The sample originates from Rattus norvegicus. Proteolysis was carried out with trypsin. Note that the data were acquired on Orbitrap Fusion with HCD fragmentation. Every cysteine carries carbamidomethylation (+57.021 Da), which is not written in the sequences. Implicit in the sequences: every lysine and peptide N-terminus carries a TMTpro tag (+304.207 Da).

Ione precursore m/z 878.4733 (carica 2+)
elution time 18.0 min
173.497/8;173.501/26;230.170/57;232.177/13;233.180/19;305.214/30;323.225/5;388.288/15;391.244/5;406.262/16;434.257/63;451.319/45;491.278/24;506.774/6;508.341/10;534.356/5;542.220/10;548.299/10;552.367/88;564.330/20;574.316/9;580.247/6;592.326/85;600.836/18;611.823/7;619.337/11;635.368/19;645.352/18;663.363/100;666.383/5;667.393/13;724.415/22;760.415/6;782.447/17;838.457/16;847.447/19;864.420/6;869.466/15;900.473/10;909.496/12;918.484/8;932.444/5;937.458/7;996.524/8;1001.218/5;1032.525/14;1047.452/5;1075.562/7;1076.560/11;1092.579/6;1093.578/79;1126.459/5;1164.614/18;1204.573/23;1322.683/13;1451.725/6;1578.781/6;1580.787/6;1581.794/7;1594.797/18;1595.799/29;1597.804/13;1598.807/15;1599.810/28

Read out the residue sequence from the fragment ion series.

The precursor appears at m/z 878.4733 with charge 2+; its neutral mass is 1754.932 Da.

We read the y series from the C-terminus, starting from water plus a proton (19.018):
y1 451.319: +432.301 = K(+304.21)
y2 552.367: +101.048 = T
y3 667.393: +115.026 = D
y4 724.415: +57.022 = G
y5 838.457: +114.042 = N
y6 909.496: +71.039 = A
y7 996.524: +87.028 = S
y8 1093.578: +97.054 = P
y9 1164.614: +71.036 = A
y11 1322.683: +158.069 = a mass that would fit A + S, or G + T
MH+ minus the last y ion: 433.26 = E with the terminal +304.21

b ladder as read from the N-terminus, with a proton (1.007) as the base:
b1 434.257: +433.250 = E with the terminal +304.21
b2 491.278: +57.021 = G
b3 592.326: +101.048 = T
b4 663.363: +71.037 = A
b5 760.415: +97.052 = P
b6 847.447: +87.032 = S
b7 918.484: +71.037 = A
b8 1032.525: +114.041 = N
b10 1204.573: +172.048 = a mass that would fit D + G
End of the b ladder to MH+ - H2O: 533.36 = a mass that would fit K(+304.21) + T

We match the spectrum to EGTAPSANGDTK, calculated mass 1754.930 Da.

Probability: 99%
Ion assignments:
mz,ion
305.214,cleaved tag
406.262,a1
434.257,b1
451.319,y1
491.278,b2
534.356,y2-H2O
542.220,int PSANGD
552.367,y2
564.330,a3
574.316,b3-H2O
592.326,b3
635.368,a4
645.352,b4-H2O
663.363,b4
667.393,y3
724.415,y4
760.415,b5
838.457,y5
847.447,b6
869.466,p-H2O 2+
900.473,b7-H2O
909.496,y6
918.484,b7
996.524,y7
1032.525,b8
1075.562,y8-H2O
1076.560,y8-NH3
1093.578,y8
1164.614,y9
1204.573,b10
1322.683,y11